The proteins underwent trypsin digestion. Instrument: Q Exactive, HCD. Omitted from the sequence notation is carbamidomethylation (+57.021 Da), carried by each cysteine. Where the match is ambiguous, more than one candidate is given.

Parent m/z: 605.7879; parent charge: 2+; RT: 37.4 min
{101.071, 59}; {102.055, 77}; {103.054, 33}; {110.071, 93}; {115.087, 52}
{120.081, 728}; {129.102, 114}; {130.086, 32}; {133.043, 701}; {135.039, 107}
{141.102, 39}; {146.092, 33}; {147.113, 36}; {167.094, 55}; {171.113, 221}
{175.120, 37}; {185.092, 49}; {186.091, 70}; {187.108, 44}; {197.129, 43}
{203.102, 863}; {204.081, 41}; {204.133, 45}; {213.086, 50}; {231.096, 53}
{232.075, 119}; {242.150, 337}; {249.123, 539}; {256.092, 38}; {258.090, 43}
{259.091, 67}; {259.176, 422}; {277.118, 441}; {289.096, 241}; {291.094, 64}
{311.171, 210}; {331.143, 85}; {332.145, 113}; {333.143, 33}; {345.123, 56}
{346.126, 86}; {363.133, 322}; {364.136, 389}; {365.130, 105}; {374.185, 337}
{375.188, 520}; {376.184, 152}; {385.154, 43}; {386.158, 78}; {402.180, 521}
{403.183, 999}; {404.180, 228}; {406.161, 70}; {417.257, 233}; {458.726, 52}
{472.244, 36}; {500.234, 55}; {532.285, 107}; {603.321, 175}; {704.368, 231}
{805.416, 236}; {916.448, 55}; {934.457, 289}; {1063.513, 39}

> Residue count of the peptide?
The peptide has 10 residues.

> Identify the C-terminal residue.
Lysine [K].

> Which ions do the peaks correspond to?
147.113 (y1 +K) | 417.257 (y3 +NR) | 532.285 (y4 +D) | 603.321 (y5 +A) | 704.368 (y6 +T) | 805.416 (y7 +T) | 934.457 (y8 +E) | 277.118 (b2 +FE) | 406.161 (b3 +E) | 129.102 (y1-H2O) | 130.086 (y1-NH3) | 916.448 (y8-H2O) | 458.726 (y8-H2O++) | 249.123 (a2) | 332.145 (internal ETT) | 403.183 (internal ETTA) | 102.055 (immonium E) | 120.081 (immonium F)

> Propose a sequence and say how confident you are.
FEETTADNRK
Assignment confidence: 99%
Runners-up: -